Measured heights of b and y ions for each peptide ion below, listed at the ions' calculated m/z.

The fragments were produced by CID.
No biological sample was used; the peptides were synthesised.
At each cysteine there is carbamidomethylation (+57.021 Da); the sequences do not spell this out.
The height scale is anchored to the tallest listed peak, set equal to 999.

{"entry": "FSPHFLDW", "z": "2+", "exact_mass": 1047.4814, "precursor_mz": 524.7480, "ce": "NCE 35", "mass_to_charge": [205.097, 235.108, 320.124, 359.171, 365.190, 407.698, 422.703, 433.208, 451.214, 469.219, 580.277, 616.288, 717.336, 729.372, 814.388, 844.399, 901.420], "intensity": [440, 280, 490, 10, 10, 100, 130, 60, 50, 140, 120, 120, 20, 500, 799, 999, 80], "ion": ["y1", "b2", "y2", "y5²⁺", "b6²⁺", "y6²⁺", "b7²⁺", "y3", "y7²⁺", "b4", "y4", "b5", "y5", "b6", "y6", "b7", "y7"]}

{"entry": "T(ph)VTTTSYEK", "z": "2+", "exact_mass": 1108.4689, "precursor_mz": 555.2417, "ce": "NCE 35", "mass_to_charge": [263.629, 276.155, 281.090, 382.137, 439.219, 464.735, 483.185, 526.251, 584.233, 627.298, 671.265, 728.346, 829.394, 834.328, 963.371], "intensity": [10, 40, 360, 170, 70, 70, 90, 240, 60, 150, 30, 400, 999, 20, 80], "ion": ["y4²⁺", "y2", "b2", "b3", "y3", "y8²⁺", "b4", "y4", "b5", "y5", "b6", "y6", "y7", "b7", "b8"]}

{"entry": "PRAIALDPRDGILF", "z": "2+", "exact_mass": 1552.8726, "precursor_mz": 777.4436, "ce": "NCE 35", "mass_to_charge": [369.219, 553.309, 622.404, 694.904, 720.404, 737.430, 817.457], "intensity": [10, 20, 20, 20, 10, 939, 999], "ion": ["b7²⁺", "b10²⁺", "b6", "b13²⁺", "y6", "b7", "y7"]}

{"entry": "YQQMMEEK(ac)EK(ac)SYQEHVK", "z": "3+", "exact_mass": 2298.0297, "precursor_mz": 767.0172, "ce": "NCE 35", "mass_to_charge": [292.129, 420.188, 512.283, 530.775, 551.228, 595.296, 640.341, 680.349, 682.269, 744.870, 748.823, 803.405, 809.391, 811.311, 874.912, 890.437, 940.354, 1004.461, 1027.435, 1060.542, 1068.490, 1076.969, 1110.459, 1189.585], "intensity": [90, 40, 10, 20, 20, 10, 20, 30, 20, 180, 30, 20, 70, 10, 190, 40, 340, 999, 10, 50, 30, 20, 10, 10], "ion": ["b2", "b3", "y4", "y8²⁺", "b4", "y9²⁺", "y5", "y10²⁺", "b5", "y11²⁺", "b11²⁺", "y6", "y12²⁺", "b6", "y13²⁺", "y7", "b7", "y15²⁺", "b15²⁺", "y8", "y16²⁺", "b16²⁺", "b8", "y9"]}

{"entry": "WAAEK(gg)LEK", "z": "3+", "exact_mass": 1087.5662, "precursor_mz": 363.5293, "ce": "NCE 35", "mass_to_charge": [147.113, 195.123, 258.124, 276.155, 316.192, 329.161, 350.674, 380.714, 389.239, 407.216, 416.232, 451.751, 458.203, 471.738, 631.377, 700.341, 760.420], "intensity": [270, 10, 360, 350, 180, 50, 90, 40, 380, 90, 999, 909, 180, 140, 60, 10, 30], "ion": ["y1", "y3²⁺", "b2", "y2", "y4²⁺", "b3", "b5²⁺", "y5²⁺", "y3", "b6²⁺", "y6²⁺", "y7²⁺", "b4", "b7²⁺", "y4", "b5", "y5"]}

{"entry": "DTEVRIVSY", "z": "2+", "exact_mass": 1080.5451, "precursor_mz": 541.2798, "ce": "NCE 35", "mass_to_charge": [182.081, 217.082, 269.113, 346.124, 357.693, 368.182, 407.227, 433.243, 445.193, 450.743, 481.266, 483.766, 601.294, 637.367, 714.378, 736.435, 813.446, 865.478, 900.479], "intensity": [140, 30, 529, 40, 20, 50, 40, 20, 60, 100, 40, 20, 70, 150, 110, 110, 999, 120, 270], "ion": ["y1", "b2", "y2", "b3", "b6²⁺", "y3", "b7²⁺", "y7²⁺", "b4", "b8²⁺", "y4", "y8²⁺", "b5", "y5", "b6", "y6", "b7", "y7", "b8"]}

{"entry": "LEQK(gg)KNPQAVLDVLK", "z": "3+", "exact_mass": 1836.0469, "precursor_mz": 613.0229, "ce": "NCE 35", "mass_to_charge": [243.134, 260.197, 359.265, 371.193, 428.238, 443.274, 474.292, 476.764, 491.800, 540.793, 548.822, 576.312, 587.376, 613.330, 625.846, 686.445, 733.938, 739.902, 741.425, 757.482, 789.436, 797.967, 845.978, 855.468, 862.489, 885.540, 982.593, 1096.636], "intensity": [150, 20, 140, 90, 90, 30, 80, 90, 999, 280, 80, 170, 230, 20, 100, 260, 150, 140, 80, 529, 430, 300, 140, 280, 30, 50, 120, 30], "ion": ["b2", "y2", "y3", "b3", "b6²⁺", "y8²⁺", "y4", "b7²⁺", "y9²⁺", "b8²⁺", "y10²⁺", "b9²⁺", "y5", "b4", "b10²⁺", "y6", "y12²⁺", "b12²⁺", "b5", "y7", "b13²⁺", "y13²⁺", "b14²⁺", "b6", "y14²⁺", "y8", "y9", "y10"]}

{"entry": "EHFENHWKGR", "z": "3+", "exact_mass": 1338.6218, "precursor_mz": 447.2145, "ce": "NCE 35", "mass_to_charge": [175.119, 267.109, 273.661, 342.190, 360.235, 399.212, 463.733, 537.267, 546.315], "intensity": [55, 111, 111, 55, 111, 333, 166, 999, 111], "ion": ["y1", "b2", "y4²⁺", "y5²⁺", "y3", "y6²⁺", "y7²⁺", "y8²⁺", "y4"]}

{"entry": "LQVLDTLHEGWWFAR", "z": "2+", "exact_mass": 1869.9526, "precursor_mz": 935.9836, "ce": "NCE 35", "mass_to_charge": [341.218, 393.224, 454.302, 544.757, 569.329, 579.304, 601.299, 651.823, 670.377, 709.336, 765.383, 783.461, 815.412, 822.405, 879.442, 920.520, 951.447, 1049.563, 1088.506, 1106.584, 1201.590, 1292.663, 1302.638, 1417.665, 1478.743, 1530.749, 1625.811, 1629.817, 1696.848], "intensity": [110, 90, 30, 30, 60, 230, 10, 110, 70, 120, 360, 80, 569, 599, 70, 220, 529, 330, 999, 80, 280, 180, 410, 350, 80, 170, 60, 100, 60], "ion": ["b3", "y3", "b4", "y8²⁺", "b5", "y4", "y9²⁺", "y10²⁺", "b6", "y11²⁺", "y5", "b7", "y13²⁺", "y6", "y14²⁺", "b8", "y7", "b9", "y8", "b10", "y9", "b11", "y10", "y11", "b12", "y12", "b13", "y13", "b14"]}

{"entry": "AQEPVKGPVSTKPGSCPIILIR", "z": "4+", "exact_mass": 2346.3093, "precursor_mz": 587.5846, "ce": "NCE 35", "mass_to_charge": [200.103, 329.146, 362.758, 401.287, 514.371, 541.943, 565.659, 611.843, 649.684, 673.731, 716.745, 721.413, 724.508, 725.073, 812.412, 847.985, 917.480], "intensity": [40, 30, 40, 20, 70, 20, 40, 30, 10, 490, 999, 50, 30, 10, 70, 10, 20], "ion": ["b2", "b3", "y6²⁺", "y3", "y4", "b16³⁺", "y16³⁺", "b12²⁺", "b19³⁺", "y19³⁺", "y20³⁺", "y13²⁺", "y6", "b21³⁺", "b16²⁺", "y16²⁺", "b18²⁺"]}